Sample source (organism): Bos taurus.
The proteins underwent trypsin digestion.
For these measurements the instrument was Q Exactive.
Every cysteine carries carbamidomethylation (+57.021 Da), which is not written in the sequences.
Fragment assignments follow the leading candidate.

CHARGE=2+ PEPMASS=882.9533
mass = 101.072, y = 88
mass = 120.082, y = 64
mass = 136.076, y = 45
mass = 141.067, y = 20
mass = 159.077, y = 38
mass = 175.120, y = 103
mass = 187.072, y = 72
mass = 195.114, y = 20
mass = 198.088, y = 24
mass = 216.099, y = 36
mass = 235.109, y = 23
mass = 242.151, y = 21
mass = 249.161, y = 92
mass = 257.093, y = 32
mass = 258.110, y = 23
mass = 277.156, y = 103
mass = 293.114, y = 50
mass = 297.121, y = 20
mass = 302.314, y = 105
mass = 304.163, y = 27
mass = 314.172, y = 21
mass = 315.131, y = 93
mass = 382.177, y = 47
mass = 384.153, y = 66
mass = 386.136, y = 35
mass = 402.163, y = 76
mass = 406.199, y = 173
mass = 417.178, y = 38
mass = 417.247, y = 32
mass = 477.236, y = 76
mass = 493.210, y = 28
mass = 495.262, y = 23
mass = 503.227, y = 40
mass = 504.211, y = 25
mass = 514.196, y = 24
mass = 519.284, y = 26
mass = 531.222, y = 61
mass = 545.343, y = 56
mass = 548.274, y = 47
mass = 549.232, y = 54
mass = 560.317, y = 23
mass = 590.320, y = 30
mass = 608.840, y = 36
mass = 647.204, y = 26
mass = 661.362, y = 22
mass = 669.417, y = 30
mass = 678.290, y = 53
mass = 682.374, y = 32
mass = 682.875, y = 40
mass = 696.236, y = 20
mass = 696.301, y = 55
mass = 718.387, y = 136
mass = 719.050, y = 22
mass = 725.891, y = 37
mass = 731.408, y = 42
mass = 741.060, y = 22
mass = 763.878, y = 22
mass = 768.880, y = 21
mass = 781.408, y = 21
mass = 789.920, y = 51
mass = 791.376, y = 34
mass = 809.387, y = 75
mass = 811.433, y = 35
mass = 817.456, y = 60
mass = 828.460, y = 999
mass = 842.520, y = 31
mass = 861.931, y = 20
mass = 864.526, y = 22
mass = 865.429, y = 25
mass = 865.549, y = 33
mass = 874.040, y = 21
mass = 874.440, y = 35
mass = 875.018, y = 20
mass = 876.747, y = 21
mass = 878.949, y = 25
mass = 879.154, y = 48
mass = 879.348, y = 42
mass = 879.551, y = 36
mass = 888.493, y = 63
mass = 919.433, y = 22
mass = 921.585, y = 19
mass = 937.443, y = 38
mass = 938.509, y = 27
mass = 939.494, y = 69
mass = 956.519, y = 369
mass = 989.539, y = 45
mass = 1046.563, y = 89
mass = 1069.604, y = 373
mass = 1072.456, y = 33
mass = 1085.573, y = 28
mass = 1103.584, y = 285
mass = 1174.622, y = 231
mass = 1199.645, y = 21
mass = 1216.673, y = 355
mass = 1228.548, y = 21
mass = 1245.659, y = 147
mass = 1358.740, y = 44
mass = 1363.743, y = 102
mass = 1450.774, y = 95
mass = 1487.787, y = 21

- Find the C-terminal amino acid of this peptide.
  Arginine, written R.

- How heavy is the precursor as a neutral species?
  Neutral mass = 2 × (m/z − 1.00728) = 1763.892 Da.

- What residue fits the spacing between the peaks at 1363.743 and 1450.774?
  The gap equals 87.031 and corresponds to serine (S), which has a residue mass of 87.032.

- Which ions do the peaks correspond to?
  {"101.072": "imm(Q)", "120.082": "imm(F)", "159.077": "a2", "175.120": "y1", "187.072": "b2", "198.088": "internal-QS-H2O", "216.099": "internal-QS", "235.109": "internal-SF", "242.151": "internal-LQ", "258.110": "internal-EQ", "297.121": "b3-H2O", "304.163": "y2", "315.131": "b3", "382.177": "internal-SFF", "384.153": "b4-H2O", "402.163": "b4", "417.247": "y3", "495.262": "internal-SFFL", "531.222": "b5-H2O", "545.343": "y4", "549.232": "b5", "608.840": "y10++", "678.290": "b6-H2O", "682.374": "y11++", "682.875": "y11++ isotope", "696.301": "b6", "725.891": "y12++", "731.408": "y6", "781.408": "y13-NH3++", "789.920": "y13++", "791.376": "b7-H2O", "809.387": "b7", "811.433": "y7-NH3", "828.460": "y7", "874.440": "p-NH3++", "919.433": "b8-H2O", "937.443": "b8", "938.509": "y8-H2O", "939.494": "y8-NH3", "956.519": "y8", "1069.604": "y9", "1199.645": "y10-NH3", "1216.673": "y10", "1363.743": "y11", "1450.774": "y12"}

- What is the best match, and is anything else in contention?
    GEQSFFLQPGEKLER - 0.99

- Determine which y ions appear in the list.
  y1, y2, y3, y4, y6, y7, y8, y9, y10, y11, y12 and y13.

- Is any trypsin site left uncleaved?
  Cleavage was missed after K12, for a total of 1.